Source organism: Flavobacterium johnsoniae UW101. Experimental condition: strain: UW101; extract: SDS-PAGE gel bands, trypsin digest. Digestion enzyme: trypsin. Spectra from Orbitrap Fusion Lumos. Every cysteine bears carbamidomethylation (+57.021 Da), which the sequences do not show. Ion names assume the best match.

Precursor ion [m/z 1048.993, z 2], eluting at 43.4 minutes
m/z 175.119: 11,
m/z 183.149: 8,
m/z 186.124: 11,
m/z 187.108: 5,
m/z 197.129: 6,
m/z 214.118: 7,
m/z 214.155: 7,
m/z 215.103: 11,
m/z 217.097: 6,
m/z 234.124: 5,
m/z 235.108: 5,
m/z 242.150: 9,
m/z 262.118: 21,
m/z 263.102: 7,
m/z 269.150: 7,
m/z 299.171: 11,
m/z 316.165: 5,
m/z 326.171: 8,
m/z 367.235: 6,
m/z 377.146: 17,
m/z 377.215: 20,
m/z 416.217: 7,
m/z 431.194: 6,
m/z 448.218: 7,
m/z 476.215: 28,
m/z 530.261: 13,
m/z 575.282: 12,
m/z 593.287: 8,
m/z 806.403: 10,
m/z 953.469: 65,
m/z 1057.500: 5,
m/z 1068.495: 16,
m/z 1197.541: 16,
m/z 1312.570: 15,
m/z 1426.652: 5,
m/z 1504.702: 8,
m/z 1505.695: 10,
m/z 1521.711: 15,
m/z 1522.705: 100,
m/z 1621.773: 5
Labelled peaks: 175.119 -> y1+, 186.124 -> int NV-CO, 187.108 -> a2+, 197.129 -> int VP, 214.118 -> int NV, 215.103 -> b2+, 234.124 -> int FN-CO, 235.108 -> int DF-CO, 262.118 -> int FN, 263.102 -> int DF, 326.171 -> int PLD, 377.146 -> int DFN, 377.215 -> y3+, 448.218 -> a4+, 476.215 -> b4+, 575.282 -> b5+, 593.287 -> y5+, 806.403 -> y7+, 953.469 -> y8+, 1068.495 -> y9+, 1197.541 -> y10+, 1312.570 -> y11+, 1504.702 -> b13+, 1505.695 -> b13+ isotope, 1522.705 -> y13+, 1621.773 -> y14+
Sequence: VDFNVPLDEN[Deamidated]FNVTDTTR (almost certain, 99%)
Formula: C91H137N23O34
Matched intensity: 80%
Bonds covered: 11 of 17
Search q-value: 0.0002
Observed mass: 2095.971 Da
Order taken from the database: V1-D2, F3-N4, P6-L7, N12-V13, T14-D15